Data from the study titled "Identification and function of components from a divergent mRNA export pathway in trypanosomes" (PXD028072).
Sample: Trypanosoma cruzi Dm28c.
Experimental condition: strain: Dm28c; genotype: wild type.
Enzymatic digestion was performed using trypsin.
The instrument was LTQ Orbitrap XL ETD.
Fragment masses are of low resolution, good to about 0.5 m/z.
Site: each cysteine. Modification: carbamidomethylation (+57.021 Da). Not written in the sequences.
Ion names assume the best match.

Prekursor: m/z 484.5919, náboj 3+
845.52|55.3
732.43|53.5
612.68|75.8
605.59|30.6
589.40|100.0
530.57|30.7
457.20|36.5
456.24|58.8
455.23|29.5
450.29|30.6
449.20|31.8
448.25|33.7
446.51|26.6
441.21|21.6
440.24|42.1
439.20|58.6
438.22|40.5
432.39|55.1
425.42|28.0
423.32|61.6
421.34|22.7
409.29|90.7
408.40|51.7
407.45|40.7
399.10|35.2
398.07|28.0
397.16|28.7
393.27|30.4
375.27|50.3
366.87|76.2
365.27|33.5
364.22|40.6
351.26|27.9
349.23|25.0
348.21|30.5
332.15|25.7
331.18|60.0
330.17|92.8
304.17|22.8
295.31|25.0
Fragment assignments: y_2 +ER at 304.17, y_3 +A at 375.27, y_5 +IT at 589.40, y_5²⁺ at 295.31, y_11²⁺ at 605.59, b_8²⁺ at 432.39
Likeliest peptide: ELGHQQGLITAER
Match confidence: 90%
Mods: none
Mass error: +0.7 ppm
Bonds covered: 4 of 12
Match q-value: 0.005
Residues whose order the peaks leave open: E1-L2, G3-L8, I9-T10, E12-R13